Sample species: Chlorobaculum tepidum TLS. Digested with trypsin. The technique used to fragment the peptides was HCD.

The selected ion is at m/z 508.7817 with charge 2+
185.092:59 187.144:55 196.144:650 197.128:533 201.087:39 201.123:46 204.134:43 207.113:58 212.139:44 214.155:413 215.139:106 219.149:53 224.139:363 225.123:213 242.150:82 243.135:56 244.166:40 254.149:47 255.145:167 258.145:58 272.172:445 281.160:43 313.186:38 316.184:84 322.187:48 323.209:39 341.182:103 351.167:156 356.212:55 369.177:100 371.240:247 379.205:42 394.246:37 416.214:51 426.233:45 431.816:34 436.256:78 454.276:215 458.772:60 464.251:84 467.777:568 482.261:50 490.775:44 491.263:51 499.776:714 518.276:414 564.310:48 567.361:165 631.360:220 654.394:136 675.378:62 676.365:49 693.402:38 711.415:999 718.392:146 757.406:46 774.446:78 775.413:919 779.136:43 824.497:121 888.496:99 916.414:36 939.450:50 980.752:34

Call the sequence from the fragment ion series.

The precursor is at m/z 508.7817, its charge is 2+, and its neutral mass is 1015.549 Da.

y series, C-terminal residue first, counted from water plus a proton (19.018):
y2 272.172: +253.154 = a gap consistent with P + R
y3 371.240: +99.068 = V
y4 518.276: +147.036 = M(+15.99)
y5 631.360: +113.084 = L/I
y6 718.392: +87.032 = S
y7 775.413: +57.021 = G
y8 888.496: +113.083 = L/I
What is left from the last y ion to MH+: 128.06 = Q

So far the sequence reads QLGSLM(ox)V<gap 253.154>, with masses in place of the unread parts. Any L could be I.

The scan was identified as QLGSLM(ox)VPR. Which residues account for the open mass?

Gap 253.154 -> PR (253.154)
Total: 1015.548 Da calculated, 1015.549 Da from the precursor.

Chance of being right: 99%
Explained peaks: y2 (272.172), y3 (371.240), y4 (518.276), y5 (631.360), y5 2+ (316.184), y6 (718.392), y7 (775.413), y8 (888.496), b2 (242.150), y2-NH3 (255.145), y4-CH4SO (454.276), y5-CH4SO (567.361), y6-CH4SO (654.394), y7-CH4SO (711.415), y7-H2O (757.406), y7-H2O 2+ (379.205), y8-CH4SO (824.497), b2-H2O (224.139), b2-NH3 (225.123), b3-H2O (281.160), b4-NH3 (369.177), b5-NH3 (482.261), a2 (214.155), p-H2O 2+ (499.776), internal-VP (197.128), internal-SL (201.123), internal-LGS (258.145)